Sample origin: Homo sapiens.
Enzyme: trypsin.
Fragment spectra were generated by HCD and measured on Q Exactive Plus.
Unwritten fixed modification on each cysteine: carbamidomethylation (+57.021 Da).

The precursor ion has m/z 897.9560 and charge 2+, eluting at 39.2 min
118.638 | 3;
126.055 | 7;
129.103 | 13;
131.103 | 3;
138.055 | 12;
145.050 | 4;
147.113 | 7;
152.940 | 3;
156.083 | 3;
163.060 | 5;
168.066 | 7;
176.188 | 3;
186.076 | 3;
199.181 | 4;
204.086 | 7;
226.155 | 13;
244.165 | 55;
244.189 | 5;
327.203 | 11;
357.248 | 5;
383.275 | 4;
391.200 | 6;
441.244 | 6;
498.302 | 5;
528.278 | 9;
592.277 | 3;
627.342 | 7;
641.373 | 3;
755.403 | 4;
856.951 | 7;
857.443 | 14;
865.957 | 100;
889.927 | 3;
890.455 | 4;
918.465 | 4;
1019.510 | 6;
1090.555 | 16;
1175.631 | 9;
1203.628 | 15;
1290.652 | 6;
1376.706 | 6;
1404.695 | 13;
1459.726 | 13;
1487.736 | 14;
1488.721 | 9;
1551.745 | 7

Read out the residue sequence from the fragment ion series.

The precursor m/z of 897.9560 at charge 2+ translates to a neutral mass of 1793.897 Da.

Take water plus a proton (19.018) as the start and read the y series from the C-terminus:
y1 147.113: +128.095 = K
y2 244.165: +97.052 = P
y3 391.200: +147.035 = M(+15.99)
y5 592.277: +201.077 = perhaps N + S (order unknown)
Delta mass, final y ion to intact peptide (MH+): 1202.63 = an unread stretch

b series | from N-terminus | start H+ (1.007):
b 383.275: +382.268 = an unread stretch
b 498.302: +115.027 = D
b 627.342: +129.040 = E
b 755.403: +128.061 = Q
b 918.465: +163.062 = Y
b 1019.510: +101.045 = T
b 1090.555: +71.045 = A
b 1203.628: +113.073 = L/I
b 1290.652: +87.024 = S
b 1404.695: +114.043 = N
b 1551.745: +147.050 = M(+15.99)
Gap from the last b ion to MH+ - H2O: 225.15 = perhaps K + P (order unknown)

These steps get as far as (382.268 Da)DEQYTALSNM(+15.99)PK, leaving the gaps open. Read L as L or I.

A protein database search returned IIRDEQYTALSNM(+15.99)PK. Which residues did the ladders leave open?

IIR weighs 382.269, for the gap of 382.268.
Peptide mass: 1793.898 Da (calculated).

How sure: 0.99
Fragment assignments: 865.957: precursor-CH4SO²⁺ | 244.165: y(2) | 1090.555: b(9) | 1203.628: b(10) | 1487.736: b(13)-CH4SO | 129.103: y(1)-H2O | 226.155: y(2)-H2O | 1404.695: b(12) | 327.203: y(3)-CH4SO | 528.278: y(5)-CH4SO | 1175.631: a(10) | 627.342: b(5) | 1551.745: b(13) | 147.113: y(1) | 1019.510: b(8) | 391.200: y(3) | 1290.652: b(11) | 1376.706: a(12) | 441.244: y(4)-CH4SO | 498.302: b(4) | 755.403: b(6) | 383.275: b(3) | 918.465: b(7) | 199.181: a(2) | 592.277: y(5)